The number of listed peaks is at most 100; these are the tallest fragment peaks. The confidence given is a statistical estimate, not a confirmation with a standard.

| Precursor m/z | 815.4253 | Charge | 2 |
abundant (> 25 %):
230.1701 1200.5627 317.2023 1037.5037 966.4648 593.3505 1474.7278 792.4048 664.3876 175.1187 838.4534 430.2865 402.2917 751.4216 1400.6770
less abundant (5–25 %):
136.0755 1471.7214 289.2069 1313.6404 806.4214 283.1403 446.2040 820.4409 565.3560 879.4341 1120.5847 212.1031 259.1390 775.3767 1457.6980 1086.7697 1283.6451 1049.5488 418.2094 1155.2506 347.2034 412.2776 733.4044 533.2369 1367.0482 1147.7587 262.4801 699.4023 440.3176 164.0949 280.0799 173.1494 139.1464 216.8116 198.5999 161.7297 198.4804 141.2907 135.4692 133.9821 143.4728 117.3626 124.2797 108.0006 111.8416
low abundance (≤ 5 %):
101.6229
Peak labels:
- Y immonium, 136.08
- y1, 175.12
- PGG internal, 212.10
- tag ion, 230.17
- y2-NH3, 259.14
- PGGA internal, 283.14
- a1, 289.21
- b1, 317.20
- y3, 347.20
- a2, 402.29
- b2-H2O, 412.28
- b2, 430.29
- PGGAY internal, 446.20
- a3, 565.36
- b3, 593.35
- b4, 664.39
- b5-H2O, 733.40
- b5, 751.42
- y8-NH3, 775.38
- y8, 792.40
- p-H2O(2+), 806.42
- b6-H2O, 820.44
- b6, 838.45
- y9, 879.43
- y10, 966.46
- y11, 1037.50
- b9, 1049.55
- b10, 1120.58
- y12, 1200.56
- b11, 1283.65
- y13, 1313.64
Candidate sequences:
1. (tmt)-SLYASSPGGAYATR [secure]
Molecular formula: C69[13C]4H113N18[15N]O23
Calculated monoisotopic mass: 1628.8361 Da
Mass error: -0.0 ppm
Share of listed intensity explained: 75%
Bonds covered: 10 of 13

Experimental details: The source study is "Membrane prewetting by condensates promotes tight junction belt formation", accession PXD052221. The analysed material came from Canis lupus familiaris. Sample details: strain: MDCK-II. The digesting enzyme was trypsin. Acquisition instrument: Orbitrap Fusion Lumos.